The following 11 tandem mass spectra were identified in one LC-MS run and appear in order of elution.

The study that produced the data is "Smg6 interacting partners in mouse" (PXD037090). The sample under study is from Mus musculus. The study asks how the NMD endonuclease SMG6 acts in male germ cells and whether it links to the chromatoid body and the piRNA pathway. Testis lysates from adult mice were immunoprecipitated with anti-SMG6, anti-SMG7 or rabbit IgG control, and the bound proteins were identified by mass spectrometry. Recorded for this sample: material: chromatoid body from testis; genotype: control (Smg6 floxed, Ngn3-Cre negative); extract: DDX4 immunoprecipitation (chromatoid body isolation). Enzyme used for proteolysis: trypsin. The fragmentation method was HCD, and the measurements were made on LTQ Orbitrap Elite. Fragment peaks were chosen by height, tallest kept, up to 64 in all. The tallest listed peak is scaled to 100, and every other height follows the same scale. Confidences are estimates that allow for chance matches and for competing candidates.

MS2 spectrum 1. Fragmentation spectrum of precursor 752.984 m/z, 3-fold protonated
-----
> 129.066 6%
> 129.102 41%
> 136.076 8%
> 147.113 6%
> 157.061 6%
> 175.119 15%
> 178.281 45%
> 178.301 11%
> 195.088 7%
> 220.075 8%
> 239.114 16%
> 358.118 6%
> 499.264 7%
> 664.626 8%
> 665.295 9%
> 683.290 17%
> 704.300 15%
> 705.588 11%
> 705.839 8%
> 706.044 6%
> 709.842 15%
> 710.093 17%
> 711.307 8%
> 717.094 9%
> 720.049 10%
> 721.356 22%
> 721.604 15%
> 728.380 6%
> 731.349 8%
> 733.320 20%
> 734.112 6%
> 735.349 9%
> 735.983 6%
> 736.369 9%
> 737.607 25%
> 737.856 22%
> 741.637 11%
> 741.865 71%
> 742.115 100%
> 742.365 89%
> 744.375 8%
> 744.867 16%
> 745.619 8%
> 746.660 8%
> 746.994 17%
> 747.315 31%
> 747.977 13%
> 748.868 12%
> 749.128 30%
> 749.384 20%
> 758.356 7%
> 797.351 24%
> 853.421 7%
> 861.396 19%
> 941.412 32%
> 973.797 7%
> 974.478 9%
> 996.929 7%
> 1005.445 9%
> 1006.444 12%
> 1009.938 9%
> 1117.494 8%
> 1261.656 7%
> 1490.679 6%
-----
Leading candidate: C[Carbamidomethyl]SQC[Carbamidomethyl]KQTYYC[Carbamidomethyl]STAC[Carbamidomethyl]QRR
Est. probability: 90%
Taxon: Mus musculus
Precursor neutral mass: 2255.930 Da
Peak annotations: 136.076 (immonium Y), 175.119 (y1), 220.075 (a2), 358.118 (b3-H2O), 733.320 (y11++), 747.315 (precursor-NH3+++), 797.351 (y12++), 861.396 (y13++), 941.412 (y14++), 996.929 (y15-NH3++), 1005.445 (y15++)

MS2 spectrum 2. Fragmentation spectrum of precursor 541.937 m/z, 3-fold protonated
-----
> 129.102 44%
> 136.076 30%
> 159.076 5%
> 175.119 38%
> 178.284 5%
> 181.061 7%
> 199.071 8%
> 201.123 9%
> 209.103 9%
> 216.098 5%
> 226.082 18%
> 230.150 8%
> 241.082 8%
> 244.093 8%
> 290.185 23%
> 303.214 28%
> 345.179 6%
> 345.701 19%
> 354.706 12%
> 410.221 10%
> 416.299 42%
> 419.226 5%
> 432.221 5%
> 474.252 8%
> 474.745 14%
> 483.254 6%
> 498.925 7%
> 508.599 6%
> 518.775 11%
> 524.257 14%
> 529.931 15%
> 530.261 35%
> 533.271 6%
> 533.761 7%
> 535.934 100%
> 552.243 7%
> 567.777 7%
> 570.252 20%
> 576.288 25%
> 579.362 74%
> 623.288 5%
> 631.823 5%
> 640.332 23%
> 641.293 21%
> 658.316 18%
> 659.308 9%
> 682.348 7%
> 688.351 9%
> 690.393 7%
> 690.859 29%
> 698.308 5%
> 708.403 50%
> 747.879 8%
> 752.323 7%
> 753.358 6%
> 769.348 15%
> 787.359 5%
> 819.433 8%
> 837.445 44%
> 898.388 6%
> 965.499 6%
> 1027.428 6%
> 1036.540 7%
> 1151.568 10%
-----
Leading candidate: ENTKDAQEEYIKR
Est. probability: 99%
Taxon: Mus musculus
Precursor neutral mass: 1622.789 Da
Peak annotations: 136.076 (immonium Y), 175.119 (y1), 216.098 (a2), 226.082 (b2-H2O), 230.150 (int. TK), 244.093 (b2), 290.185 (y4++), 303.214 (y2), 345.179 (int. TKD), 345.701 (y5-H2O++), 354.706 (y5++), 410.221 (y6-H2O++), 416.299 (y3), 419.226 (y6++), 474.252 (y7-H2O++), 474.745 (y7-NH3++), 483.254 (y7++), 498.925 (y12+++), 518.775 (y8++), 535.934 (precursor-H2O+++), 567.777 (y9-NH3++), 570.252 (b5-H2O), 576.288 (y9++), 579.362 (y4), 631.823 (y10-NH3++), 640.332 (y10++), 641.293 (b6-H2O), 682.348 (y11-NH3++), 690.393 (y5-H2O), 690.859 (y11++), 708.403 (y5), 747.879 (y12++), 769.348 (b7-H2O), 787.359 (b7), 819.433 (y6-H2O), 837.445 (y6), 898.388 (b8-H2O), 965.499 (y7), 1027.428 (b9-H2O), 1036.540 (y8), 1151.568 (y9)

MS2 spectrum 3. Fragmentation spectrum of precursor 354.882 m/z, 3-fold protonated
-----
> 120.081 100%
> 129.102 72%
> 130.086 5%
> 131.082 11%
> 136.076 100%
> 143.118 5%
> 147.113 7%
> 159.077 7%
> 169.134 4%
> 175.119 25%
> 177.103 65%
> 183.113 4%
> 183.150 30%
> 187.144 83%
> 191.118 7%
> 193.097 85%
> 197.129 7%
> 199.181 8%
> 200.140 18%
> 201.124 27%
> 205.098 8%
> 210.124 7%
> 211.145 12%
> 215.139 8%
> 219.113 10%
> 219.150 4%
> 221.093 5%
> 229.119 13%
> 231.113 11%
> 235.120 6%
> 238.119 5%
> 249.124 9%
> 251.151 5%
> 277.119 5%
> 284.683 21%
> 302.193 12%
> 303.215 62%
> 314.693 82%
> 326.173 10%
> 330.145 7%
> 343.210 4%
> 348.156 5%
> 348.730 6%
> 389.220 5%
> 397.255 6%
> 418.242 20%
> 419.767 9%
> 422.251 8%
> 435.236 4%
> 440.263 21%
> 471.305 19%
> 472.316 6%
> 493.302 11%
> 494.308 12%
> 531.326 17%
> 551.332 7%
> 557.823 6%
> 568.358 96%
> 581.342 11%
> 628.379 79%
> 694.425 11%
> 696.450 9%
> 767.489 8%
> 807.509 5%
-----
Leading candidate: GTPLISPHIK
Est. probability: 90%
Taxon: Mus musculus
Precursor neutral mass: 1061.624 Da
Peak annotations: 129.102 (y1-H2O), 130.086 (y1-NH3), 131.082 (a2), 147.113 (y1), 159.077 (b2), 238.119 (b3-H2O), 302.193 (y8+++), 397.255 (y3), 494.308 (y4), 581.342 (y5), 694.425 (y6), 807.509 (y7)

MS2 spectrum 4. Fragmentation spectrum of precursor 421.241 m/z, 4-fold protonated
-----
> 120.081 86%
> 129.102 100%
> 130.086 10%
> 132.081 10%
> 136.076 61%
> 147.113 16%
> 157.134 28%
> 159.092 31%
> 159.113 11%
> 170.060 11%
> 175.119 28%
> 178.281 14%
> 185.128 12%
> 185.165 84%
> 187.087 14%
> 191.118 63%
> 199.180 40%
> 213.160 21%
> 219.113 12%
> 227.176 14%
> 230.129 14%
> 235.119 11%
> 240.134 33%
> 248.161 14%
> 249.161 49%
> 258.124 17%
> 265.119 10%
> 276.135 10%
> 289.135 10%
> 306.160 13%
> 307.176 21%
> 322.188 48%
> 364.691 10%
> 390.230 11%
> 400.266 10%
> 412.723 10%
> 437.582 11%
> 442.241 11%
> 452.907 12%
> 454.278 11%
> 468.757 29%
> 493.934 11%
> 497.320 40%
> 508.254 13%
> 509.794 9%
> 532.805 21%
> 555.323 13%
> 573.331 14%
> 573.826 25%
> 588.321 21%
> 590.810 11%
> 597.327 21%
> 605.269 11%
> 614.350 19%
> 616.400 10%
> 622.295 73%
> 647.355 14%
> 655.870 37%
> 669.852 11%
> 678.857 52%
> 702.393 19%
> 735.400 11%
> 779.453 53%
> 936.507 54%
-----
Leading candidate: VILYEKPHFLGHTK
Est. probability: 99%
Taxon: Mus musculus
Precursor neutral mass: 1680.935 Da
Peak annotations: 120.081 (immonium F), 129.102 (y1-H2O), 130.086 (y1-NH3), 136.076 (immonium Y), 147.113 (y1), 185.165 (a2), 213.160 (b2), 248.161 (y2), 442.241 (y4), 452.907 (y11+++), 468.757 (y8++), 532.805 (y9++), 555.323 (y5), 588.321 (y10-H2O++), 597.327 (y10++), 669.852 (y11-H2O++), 678.857 (y11++), 702.393 (y6), 735.400 (y12++), 936.507 (y8)

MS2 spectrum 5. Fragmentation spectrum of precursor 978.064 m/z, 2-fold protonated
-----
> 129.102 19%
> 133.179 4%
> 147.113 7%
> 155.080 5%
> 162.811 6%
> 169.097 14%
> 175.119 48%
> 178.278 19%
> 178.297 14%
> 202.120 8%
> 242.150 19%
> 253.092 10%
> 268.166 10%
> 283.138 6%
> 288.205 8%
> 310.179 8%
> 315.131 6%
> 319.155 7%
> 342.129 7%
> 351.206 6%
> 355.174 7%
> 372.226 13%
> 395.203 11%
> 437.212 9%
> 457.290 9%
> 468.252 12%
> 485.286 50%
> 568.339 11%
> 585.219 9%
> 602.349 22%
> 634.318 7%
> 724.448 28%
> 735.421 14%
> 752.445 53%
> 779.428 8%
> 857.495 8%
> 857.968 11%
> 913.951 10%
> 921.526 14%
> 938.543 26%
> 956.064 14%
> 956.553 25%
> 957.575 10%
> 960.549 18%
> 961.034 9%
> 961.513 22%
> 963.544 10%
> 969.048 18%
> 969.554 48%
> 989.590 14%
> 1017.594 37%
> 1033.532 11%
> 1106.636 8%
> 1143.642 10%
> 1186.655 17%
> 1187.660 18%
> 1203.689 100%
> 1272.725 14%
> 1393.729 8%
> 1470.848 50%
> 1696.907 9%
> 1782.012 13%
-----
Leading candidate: LQSRPAVPPAPGPGQLTLR
Est. probability: 90%
Taxon: Mus musculus
Precursor neutral mass: 1954.113 Da
Peak annotations: 169.097 (int. PA), 175.119 (y1), 242.150 (b2), 268.166 (int. PAV), 288.205 (y2), 372.226 (y3-NH3), 457.290 (a4), 485.286 (b4), 602.349 (y12++), 724.448 (a7), 735.421 (b7-NH3), 752.445 (b7), 857.495 (y17++), 921.526 (y18++), 938.543 (y9), 969.554 (precursor-NH3++), 989.590 (a10), 1017.594 (b10), 1106.636 (y11), 1186.655 (y12-NH3), 1187.660 (y12-NH3 isotope), 1203.689 (y12), 1470.848 (y15)

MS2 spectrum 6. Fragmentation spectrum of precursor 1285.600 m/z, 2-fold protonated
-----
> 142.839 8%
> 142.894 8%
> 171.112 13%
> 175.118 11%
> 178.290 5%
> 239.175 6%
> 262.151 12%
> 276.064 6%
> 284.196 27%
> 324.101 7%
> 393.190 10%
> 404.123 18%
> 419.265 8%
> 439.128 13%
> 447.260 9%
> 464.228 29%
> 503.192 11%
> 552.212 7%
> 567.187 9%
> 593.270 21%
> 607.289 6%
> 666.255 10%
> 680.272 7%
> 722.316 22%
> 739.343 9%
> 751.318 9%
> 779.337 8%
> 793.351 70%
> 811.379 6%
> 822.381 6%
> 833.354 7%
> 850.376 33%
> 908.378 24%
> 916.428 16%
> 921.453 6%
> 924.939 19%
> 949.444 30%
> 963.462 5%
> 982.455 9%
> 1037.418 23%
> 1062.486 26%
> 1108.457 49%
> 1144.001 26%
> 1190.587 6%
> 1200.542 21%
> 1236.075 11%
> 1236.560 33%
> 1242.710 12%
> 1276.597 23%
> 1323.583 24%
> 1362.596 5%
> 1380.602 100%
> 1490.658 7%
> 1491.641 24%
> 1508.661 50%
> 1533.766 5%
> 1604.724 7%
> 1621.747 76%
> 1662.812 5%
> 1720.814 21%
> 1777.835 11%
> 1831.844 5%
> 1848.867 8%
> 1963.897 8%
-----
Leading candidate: VALYC[Carbamidomethyl]DQVLQGSKAEDAEEAMSR
Est. probability: 99%
Taxon: Mus musculus
Precursor neutral mass: 2569.185 Da
Peak annotations: 171.112 (b2), 175.118 (y1), 262.151 (y2), 276.064 (int. C[Carbamidomethyl]D), 284.196 (b3), 324.101 (int. YC[Carbamidomethyl]), 393.190 (y3), 404.123 (int. C[Carbamidomethyl]DQ), 419.265 (a4), 439.128 (int. YC[Carbamidomethyl]D), 447.260 (b4), 464.228 (y4), 503.192 (int. C[Carbamidomethyl]DQV), 552.212 (int. LYC[Carbamidomethyl]D), 567.187 (int. YC[Carbamidomethyl]DQ), 593.270 (y5), 607.289 (b5), 722.316 (b6), 793.351 (y7), 811.379 (y15++), 822.381 (a7), 833.354 (b7-NH3), 850.376 (b7), 908.378 (y8), 916.428 (b17-NH3++), 921.453 (a8), 924.939 (b17++), 949.444 (b8), 982.455 (y18++), 1037.418 (y9), 1108.457 (y10), 1144.001 (y20++), 1190.587 (b10), 1200.542 (y21++), 1236.560 (y11), 1276.597 (precursor-H2O++), 1323.583 (y12), 1362.596 (y13-H2O), 1380.602 (y13), 1490.658 (y14-H2O), 1491.641 (y14-NH3), 1508.661 (y14), 1533.766 (b14), 1604.724 (y15-NH3), 1621.747 (y15), 1662.812 (b15), 1720.814 (y16), 1777.835 (b16), 1831.844 (b17-NH3), 1848.867 (b17), 1963.897 (y18)

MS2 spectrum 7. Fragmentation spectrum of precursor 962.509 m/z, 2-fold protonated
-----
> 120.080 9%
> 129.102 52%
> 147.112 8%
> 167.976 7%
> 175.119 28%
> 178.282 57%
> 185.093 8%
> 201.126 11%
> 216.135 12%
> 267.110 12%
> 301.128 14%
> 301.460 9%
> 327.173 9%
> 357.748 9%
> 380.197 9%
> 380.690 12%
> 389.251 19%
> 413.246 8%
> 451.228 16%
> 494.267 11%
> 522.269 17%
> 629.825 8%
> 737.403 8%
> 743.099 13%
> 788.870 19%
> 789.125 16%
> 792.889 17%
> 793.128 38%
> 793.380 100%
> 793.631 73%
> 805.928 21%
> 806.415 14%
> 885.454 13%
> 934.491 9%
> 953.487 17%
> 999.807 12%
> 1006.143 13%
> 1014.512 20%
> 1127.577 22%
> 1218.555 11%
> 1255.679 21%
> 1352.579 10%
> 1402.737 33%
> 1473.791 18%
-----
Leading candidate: ALEHAFKLEHIMDLTR
Est. probability: 99%
Taxon: Mus musculus
Precursor neutral mass: 1923.003 Da
Peak annotations: 120.080 (immonium F), 175.119 (y1), 389.251 (y3), 451.228 (b4), 522.269 (b5), 737.403 (y12++), 805.928 (y13++), 885.454 (y7), 953.487 (precursor-H2O++), 1014.512 (y8), 1127.577 (y9), 1255.679 (y10), 1402.737 (y11), 1473.791 (y12)

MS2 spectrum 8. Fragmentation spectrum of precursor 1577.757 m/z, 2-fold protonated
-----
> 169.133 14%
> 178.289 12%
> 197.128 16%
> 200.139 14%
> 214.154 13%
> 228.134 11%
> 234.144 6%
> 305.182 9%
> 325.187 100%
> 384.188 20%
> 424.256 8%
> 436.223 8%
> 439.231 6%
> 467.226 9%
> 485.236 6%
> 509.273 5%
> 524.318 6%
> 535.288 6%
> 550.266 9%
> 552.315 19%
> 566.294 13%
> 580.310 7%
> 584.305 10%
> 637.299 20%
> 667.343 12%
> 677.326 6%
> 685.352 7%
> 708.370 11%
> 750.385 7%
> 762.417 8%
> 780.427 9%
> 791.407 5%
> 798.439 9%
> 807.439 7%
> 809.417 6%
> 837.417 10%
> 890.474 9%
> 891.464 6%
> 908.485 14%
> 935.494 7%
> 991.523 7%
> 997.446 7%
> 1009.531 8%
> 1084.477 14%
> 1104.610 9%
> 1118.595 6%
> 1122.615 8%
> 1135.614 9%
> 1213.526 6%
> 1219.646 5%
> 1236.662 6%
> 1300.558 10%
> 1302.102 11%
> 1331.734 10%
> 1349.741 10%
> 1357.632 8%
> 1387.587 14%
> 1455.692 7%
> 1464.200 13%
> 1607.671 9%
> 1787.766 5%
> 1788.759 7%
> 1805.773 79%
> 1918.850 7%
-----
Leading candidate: NLPVQPSAQTVTLPTGYSSESC[Carbamidomethyl]SLSNMASK
Est. probability: 99%
Taxon: Mus musculus
Precursor neutral mass: 3153.499 Da
Peak annotations: 169.133 (int. PV-CO), 197.128 (int. PV), 200.139 (a2), 228.134 (b2), 234.144 (y2), 305.182 (y3), 325.187 (b3), 384.188 (int. QPSA), 424.256 (b4), 436.223 (y4), 485.236 (int. PSAQT), 509.273 (int. PVQPS), 524.318 (a5), 535.288 (b5-NH3), 550.266 (y5), 552.315 (b5), 580.310 (int. PVQPSA), 584.305 (int. PSAQTV), 637.299 (y6), 750.385 (y7), 807.439 (b8), 837.417 (y8), 935.494 (b9), 997.446 (y9), 1084.477 (y10), 1118.595 (b11-NH3), 1135.614 (b11), 1213.526 (y11), 1219.646 (b12-NH3), 1236.662 (b12), 1300.558 (y12), 1302.102 (y25++), 1331.734 (b13-H2O), 1349.741 (b13), 1357.632 (y26-NH3++), 1387.587 (y13), 1455.692 (y28-NH3++), 1464.200 (y28++), 1607.671 (y15), 1787.766 (y17-H2O), 1788.759 (y17-NH3), 1805.773 (y17), 1918.850 (y18)

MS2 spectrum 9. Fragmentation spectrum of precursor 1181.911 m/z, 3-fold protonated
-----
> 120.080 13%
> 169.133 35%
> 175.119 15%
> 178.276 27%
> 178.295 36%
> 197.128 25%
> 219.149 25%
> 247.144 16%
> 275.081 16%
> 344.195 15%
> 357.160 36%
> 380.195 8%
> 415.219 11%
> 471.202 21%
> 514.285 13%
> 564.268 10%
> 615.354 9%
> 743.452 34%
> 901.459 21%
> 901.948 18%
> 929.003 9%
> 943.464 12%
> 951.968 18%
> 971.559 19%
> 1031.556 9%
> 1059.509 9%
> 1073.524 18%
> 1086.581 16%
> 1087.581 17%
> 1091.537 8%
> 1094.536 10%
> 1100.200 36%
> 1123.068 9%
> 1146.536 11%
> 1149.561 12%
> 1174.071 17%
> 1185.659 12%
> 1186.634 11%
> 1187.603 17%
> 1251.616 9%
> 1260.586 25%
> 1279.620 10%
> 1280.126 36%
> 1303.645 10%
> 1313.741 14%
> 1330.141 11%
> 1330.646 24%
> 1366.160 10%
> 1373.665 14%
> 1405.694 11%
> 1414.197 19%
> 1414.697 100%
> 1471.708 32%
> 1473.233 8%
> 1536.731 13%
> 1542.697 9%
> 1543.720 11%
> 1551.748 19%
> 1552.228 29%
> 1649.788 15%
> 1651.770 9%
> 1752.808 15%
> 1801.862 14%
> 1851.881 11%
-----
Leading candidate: VFPVC[Carbamidomethyl]NPATGEQVC[Carbamidomethyl]EVQEADKVDIDKAVQAAR
Est. probability: 90%
Taxon: Mus musculus
Precursor neutral mass: 3542.711 Da
Peak annotations: 120.080 (immonium F), 175.119 (y1), 219.149 (a2), 247.144 (b2), 344.195 (b3), 357.160 (int. PVC[Carbamidomethyl]), 471.202 (int. PVC[Carbamidomethyl]N), 615.354 (y6), 743.452 (y7), 971.559 (y9), 1086.581 (y10), 1087.581 (y10 isotope), 1185.659 (y11), 1279.620 (y23++), 1313.741 (y12), 1330.141 (y24++), 1330.646 (y24++ isotope), 1405.694 (y26-NH3++), 1414.197 (y26++), 1542.697 (b14-NH3), 1649.788 (b30++)

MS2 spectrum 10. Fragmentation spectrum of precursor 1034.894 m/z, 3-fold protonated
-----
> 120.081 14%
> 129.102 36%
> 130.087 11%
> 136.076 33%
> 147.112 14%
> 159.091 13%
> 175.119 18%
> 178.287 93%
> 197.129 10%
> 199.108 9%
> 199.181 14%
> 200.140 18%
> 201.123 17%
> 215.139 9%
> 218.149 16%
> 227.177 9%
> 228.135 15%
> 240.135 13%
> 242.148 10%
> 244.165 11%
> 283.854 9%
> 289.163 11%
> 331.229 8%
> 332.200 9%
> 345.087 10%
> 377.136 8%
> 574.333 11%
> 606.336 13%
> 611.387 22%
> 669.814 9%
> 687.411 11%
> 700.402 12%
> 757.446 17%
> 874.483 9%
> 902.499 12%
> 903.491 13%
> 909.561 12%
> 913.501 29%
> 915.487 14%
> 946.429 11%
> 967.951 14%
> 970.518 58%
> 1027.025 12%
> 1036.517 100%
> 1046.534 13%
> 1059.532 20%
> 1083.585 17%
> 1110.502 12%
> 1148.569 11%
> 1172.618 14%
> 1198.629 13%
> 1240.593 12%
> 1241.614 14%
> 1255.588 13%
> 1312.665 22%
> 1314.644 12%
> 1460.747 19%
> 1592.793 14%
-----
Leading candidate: LLQKQPSITYLNLMFNDIGPEGGELIAK
Est. probability: 90%
Taxon: Mus musculus
Precursor neutral mass: 3101.660 Da
Peak annotations: 120.081 (immonium F), 129.102 (y1-H2O), 130.087 (y1-NH3), 136.076 (immonium Y), 147.112 (y1), 199.181 (a2), 200.140 (y2-H2O), 201.123 (y2-NH3), 218.149 (y2), 227.177 (b2), 331.229 (y3), 611.387 (b5), 687.411 (y7), 700.402 (b12++), 913.501 (y9), 970.518 (y10), 1083.585 (y11), 1198.629 (y12), 1312.665 (y13)

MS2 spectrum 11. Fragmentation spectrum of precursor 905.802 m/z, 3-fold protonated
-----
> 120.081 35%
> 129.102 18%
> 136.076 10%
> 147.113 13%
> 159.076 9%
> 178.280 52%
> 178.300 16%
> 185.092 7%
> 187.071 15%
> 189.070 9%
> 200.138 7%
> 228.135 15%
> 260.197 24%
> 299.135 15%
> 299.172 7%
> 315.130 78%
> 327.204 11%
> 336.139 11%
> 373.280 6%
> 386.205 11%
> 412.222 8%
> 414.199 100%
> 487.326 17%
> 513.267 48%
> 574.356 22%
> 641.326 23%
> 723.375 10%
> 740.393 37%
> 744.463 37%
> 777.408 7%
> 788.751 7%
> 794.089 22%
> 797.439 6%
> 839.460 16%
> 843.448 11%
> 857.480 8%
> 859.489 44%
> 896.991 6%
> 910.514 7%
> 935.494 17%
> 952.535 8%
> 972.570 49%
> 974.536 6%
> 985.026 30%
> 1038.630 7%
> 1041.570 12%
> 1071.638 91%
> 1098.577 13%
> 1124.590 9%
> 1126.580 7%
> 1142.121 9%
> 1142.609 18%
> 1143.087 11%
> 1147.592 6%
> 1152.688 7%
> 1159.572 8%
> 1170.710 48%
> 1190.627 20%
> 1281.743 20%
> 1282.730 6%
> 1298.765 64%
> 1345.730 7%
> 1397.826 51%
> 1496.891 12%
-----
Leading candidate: MGFPSNIVDSAAENMIKLYNLFLK
Est. probability: 90%
Taxon: Mus musculus
Precursor neutral mass: 2714.384 Da
Peak annotations: 120.081 (immonium F), 129.102 (y1-H2O), 136.076 (immonium Y), 147.113 (y1), 189.070 (b2), 260.197 (y2), 336.139 (b3), 794.089 (y21+++), 935.494 (y16++), 985.026 (y17++), 1038.630 (y8), 1041.570 (y18++), 1190.627 (y21++)